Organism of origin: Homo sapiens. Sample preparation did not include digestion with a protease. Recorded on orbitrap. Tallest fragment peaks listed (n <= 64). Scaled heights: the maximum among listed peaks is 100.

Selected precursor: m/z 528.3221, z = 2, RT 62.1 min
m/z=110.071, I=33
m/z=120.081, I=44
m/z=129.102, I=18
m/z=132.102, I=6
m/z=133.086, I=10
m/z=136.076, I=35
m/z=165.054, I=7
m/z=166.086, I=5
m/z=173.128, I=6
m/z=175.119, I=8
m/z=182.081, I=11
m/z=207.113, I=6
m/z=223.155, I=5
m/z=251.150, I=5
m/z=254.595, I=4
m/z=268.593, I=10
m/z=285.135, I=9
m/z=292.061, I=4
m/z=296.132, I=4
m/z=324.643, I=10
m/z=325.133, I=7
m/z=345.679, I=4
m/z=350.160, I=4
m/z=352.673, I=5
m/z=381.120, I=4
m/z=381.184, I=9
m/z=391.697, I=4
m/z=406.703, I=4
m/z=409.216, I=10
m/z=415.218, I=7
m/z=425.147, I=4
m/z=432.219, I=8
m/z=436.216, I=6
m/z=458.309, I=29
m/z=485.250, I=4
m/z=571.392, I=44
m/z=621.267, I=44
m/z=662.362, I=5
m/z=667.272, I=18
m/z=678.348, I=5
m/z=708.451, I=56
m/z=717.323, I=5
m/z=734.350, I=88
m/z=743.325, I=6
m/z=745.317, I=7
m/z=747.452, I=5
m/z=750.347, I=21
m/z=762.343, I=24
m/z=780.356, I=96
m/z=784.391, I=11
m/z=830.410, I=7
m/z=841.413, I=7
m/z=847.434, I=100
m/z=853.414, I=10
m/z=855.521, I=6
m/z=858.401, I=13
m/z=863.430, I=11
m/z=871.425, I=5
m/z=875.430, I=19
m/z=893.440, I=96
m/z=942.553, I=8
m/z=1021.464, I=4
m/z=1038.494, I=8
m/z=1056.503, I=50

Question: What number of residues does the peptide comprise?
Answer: The peptide has 9 residues.

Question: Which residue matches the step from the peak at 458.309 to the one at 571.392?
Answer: It works out to 113.083, which fits leucine or isoleucine (L/I) (residue mass 113.084).

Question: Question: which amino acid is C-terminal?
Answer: Arginine, R.

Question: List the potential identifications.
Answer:
* LSFHLAVLR: very strong, 99%

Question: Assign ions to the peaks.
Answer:
708.451	y6
571.392	y5
120.081	immonium F
110.071	immonium H
458.309	y4
942.553	y8
175.119	y1
173.128	a2
855.521	y7
485.250	b4

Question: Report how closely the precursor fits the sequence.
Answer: Against the calculated m/z of 528.3217, the error is +0.8 ppm.

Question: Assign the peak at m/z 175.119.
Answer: mz=175.119; ion=y1; description=the last residue (R), charge 1+

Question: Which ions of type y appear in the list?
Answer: y1, y4, y5, y6, y7 and y8.

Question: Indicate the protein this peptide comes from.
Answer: Glutamine--fructose-6-phosphate aminotransferase [isomerizing] 2 (GFPT2, O94808), residues 657 to 665.